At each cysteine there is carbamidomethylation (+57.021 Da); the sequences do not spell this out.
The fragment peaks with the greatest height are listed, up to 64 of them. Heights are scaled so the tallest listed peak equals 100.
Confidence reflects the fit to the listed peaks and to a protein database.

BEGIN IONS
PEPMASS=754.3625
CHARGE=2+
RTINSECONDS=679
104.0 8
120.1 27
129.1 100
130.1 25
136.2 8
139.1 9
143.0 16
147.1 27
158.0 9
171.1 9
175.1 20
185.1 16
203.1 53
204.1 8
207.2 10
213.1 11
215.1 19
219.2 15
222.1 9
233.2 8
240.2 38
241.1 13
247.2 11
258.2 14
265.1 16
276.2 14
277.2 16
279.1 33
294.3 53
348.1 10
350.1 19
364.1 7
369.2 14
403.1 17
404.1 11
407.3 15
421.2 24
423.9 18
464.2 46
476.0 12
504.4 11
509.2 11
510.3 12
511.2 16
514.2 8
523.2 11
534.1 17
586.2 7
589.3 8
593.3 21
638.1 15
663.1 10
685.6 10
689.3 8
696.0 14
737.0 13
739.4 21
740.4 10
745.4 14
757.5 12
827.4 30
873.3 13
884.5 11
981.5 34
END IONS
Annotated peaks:
104.0,immonium M
120.1,immonium F
129.1,y1-18
136.2,immonium Y
147.1,y1
240.2,b2-18
258.2,b2
276.2,y2-18
277.2,y2-17
294.3,y2
403.1,b3-18
407.3,y3
421.2,b3
464.2,y4
534.1,b4-18
593.3,y5
740.4,y6
745.4,p-18^2
827.4,y7
Peptide call: KEYMESFEGIFK
Match probability: 99%
Modifications: none; Chemical formula: C70H102N14O21S; Intensity explained: 43%; Observed mass: 1506.710 Da; Order taken from the database: K1-E2, M4-E5

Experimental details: Digestion protease: trypsin. Data acquired on Orbitrap Fusion Lumos. Expect fragment mass errors of up to 0.5 m/z.